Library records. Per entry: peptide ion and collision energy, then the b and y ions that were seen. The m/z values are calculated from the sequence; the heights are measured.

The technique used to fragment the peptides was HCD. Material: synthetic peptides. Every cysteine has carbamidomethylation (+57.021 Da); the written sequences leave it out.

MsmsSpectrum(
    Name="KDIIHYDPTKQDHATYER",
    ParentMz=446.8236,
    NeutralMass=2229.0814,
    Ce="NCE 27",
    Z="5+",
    msms=[(175.119,70,"y1"),(234.116,10,"y3++"),(244.129,20,"b2"),(284.640,20,"y4++"),(304.162,30,"y2"),(304.182,20,"b5++"),(320.158,20,"y5++"),(357.213,30,"b3"),(383.188,10,"y9+++"),(385.713,10,"b6++"),(388.688,70,"y6++"),(443.227,809,"b7++"),(449.221,999,"y11+++"),(467.225,240,"y3"),(470.297,40,"b4"),(485.581,20,"b12+++"),(487.564,20,"y12+++"),(510.231,80,"y8++"),(531.267,60,"b13+++"),(541.918,40,"y13+++"),(568.273,270,"y4"),(574.278,150,"y9++"),(587.604,90,"y14+++"),(607.356,30,"b5"),(624.802,110,"y10++"),(625.299,110,"y15+++"),(639.310,120,"y5"),(673.328,70,"y11++"),(776.369,30,"y6"),(885.446,10,"b7")]
)

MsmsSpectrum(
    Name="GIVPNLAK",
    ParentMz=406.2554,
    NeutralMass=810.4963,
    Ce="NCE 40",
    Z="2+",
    msms=[(147.113,310,"y1"),(171.113,945,"b2"),(218.150,391,"y2"),(271.668,203,"y5++"),(331.234,459,"y3"),(445.277,338,"y4"),(542.330,999,"y5"),(641.398,162,"y6")]
)

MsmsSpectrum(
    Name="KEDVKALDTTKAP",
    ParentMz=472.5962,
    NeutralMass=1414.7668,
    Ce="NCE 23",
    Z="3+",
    msms=[(116.071,485,"y1"),(187.108,100,"y2"),(373.172,71,"b3"),(392.732,57,"b7++"),(450.245,71,"b8++"),(472.774,999,"y9++"),(517.298,43,"y5"),(522.308,86,"y10++"),(579.822,29,"y11++"),(600.335,29,"b5"),(615.340,200,"b11++"),(632.325,43,"y6"),(644.343,114,"y12++"),(650.859,528,"b12++"),(745.409,14,"y7")]
)

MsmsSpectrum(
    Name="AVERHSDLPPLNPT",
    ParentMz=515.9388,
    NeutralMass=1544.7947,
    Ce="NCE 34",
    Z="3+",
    msms=[(120.066,30,"y1"),(171.113,60,"b2"),(217.118,979,"y2"),(297.161,10,"b5++"),(331.161,30,"y3"),(340.677,20,"b6++"),(398.191,470,"b7++"),(454.733,659,"b8++"),(456.257,40,"b4"),(503.259,999,"b9++"),(551.786,180,"b10++"),(593.315,40,"b5"),(608.328,60,"b11++"),(665.349,30,"b12++"),(680.347,10,"b6"),(795.374,420,"b7"),(908.458,490,"b8"),(1005.511,20,"b9"),(1215.648,20,"b11")]
)

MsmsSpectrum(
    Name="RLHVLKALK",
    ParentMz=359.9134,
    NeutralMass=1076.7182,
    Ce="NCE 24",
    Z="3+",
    msms=[(147.113,260,"y1"),(204.129,330,"b3++"),(253.664,220,"b4++"),(260.197,60,"y2"),(270.192,80,"b2"),(286.710,80,"y5++"),(310.206,70,"b5++"),(331.234,160,"y3"),(336.244,230,"y6++"),(374.253,120,"b6++"),(404.774,40,"y7++"),(407.251,999,"b3"),(409.772,380,"b7++"),(459.329,330,"y4"),(466.314,300,"b8++"),(506.320,290,"b4"),(572.413,500,"y5"),(619.404,180,"b5"),(671.481,140,"y6"),(747.499,40,"b6"),(818.536,40,"b7")]
)

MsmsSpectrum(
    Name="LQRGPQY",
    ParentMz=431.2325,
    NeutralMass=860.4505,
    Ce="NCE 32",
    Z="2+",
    msms=[(182.081,574,"y1"),(228.140,128,"b4++"),(242.150,159,"b2"),(276.666,181,"b5++"),(310.140,42,"y2"),(340.696,85,"b6++"),(398.251,234,"b3"),(455.272,606,"b4"),(552.325,191,"b5"),(620.315,755,"y5"),(680.384,786,"b6"),(748.374,999,"y6")]
)

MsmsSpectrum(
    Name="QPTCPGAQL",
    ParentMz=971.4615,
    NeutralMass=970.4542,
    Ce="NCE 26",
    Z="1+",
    msms=[(226.119,20,"b2"),(260.160,20,"y2"),(327.166,50,"b3"),(485.272,999,"y5"),(487.197,130,"b4"),(584.250,30,"b5"),(641.271,20,"b6"),(645.302,180,"y6"),(712.308,100,"b7"),(746.350,40,"y7"),(840.367,110,"b8"),(843.403,60,"y8")]
)

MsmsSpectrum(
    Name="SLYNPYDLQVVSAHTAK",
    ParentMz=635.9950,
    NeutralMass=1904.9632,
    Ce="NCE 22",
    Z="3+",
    msms=[(201.123,230,"b2"),(357.201,20,"y7++"),(364.187,90,"b3"),(406.735,10,"y8++"),(456.257,20,"y4"),(478.230,70,"b4"),(527.294,20,"y5"),(614.326,80,"y6"),(666.351,30,"y12++"),(713.394,90,"y7"),(714.878,999,"y13++"),(771.899,480,"y14++"),(812.462,50,"y8"),(844.918,20,"b15++"),(853.431,659,"y15++"),(940.521,30,"y9"),(1053.605,20,"y10"),(1094.515,10,"b9"),(1168.632,20,"y11"),(1428.748,10,"y13")]
)

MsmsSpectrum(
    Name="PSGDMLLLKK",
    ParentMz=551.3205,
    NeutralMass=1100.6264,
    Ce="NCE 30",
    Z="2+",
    msms=[(147.113,350,"y1"),(185.092,310,"b2"),(242.114,30,"b3"),(275.208,240,"y2"),(357.140,230,"b4"),(388.292,130,"y3"),(459.278,20,"y8++"),(488.181,80,"b5"),(501.376,100,"y4"),(502.794,140,"y9++"),(601.265,170,"b6"),(614.460,80,"y5"),(714.349,220,"b7"),(745.500,160,"y6"),(827.433,100,"b8"),(860.527,150,"y7"),(917.549,559,"y8"),(955.528,60,"b9"),(1004.581,999,"y9")]
)

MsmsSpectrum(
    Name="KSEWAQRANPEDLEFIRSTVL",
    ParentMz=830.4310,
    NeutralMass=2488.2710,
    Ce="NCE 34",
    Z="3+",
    msms=[(132.102,222,"y1"),(216.134,277,"b2"),(231.170,111,"y2"),(345.177,194,"b3"),(443.730,83,"b7++"),(479.249,83,"b8++"),(531.256,55,"b4"),(536.270,388,"b9++"),(575.351,222,"y5"),(584.797,55,"b10++"),(602.293,55,"b5"),(649.318,166,"b11++"),(688.435,222,"y6"),(706.831,388,"b12++"),(709.880,28,"y12++"),(763.373,83,"b13++"),(827.895,111,"b14++"),(835.504,582,"y7"),(880.471,139,"y15++"),(886.453,55,"b7"),(901.429,55,"b15++"),(944.500,222,"y16++"),(957.971,55,"b16++"),(964.546,500,"y8"),(980.018,472,"y17++"),(1071.533,250,"b9"),(1073.058,555,"y18++"),(1077.630,638,"y9"),(1130.061,55,"b19++"),(1137.579,444,"y19++"),(1181.095,999,"y20++"),(1192.657,333,"y10"),(1418.753,111,"y12")]
)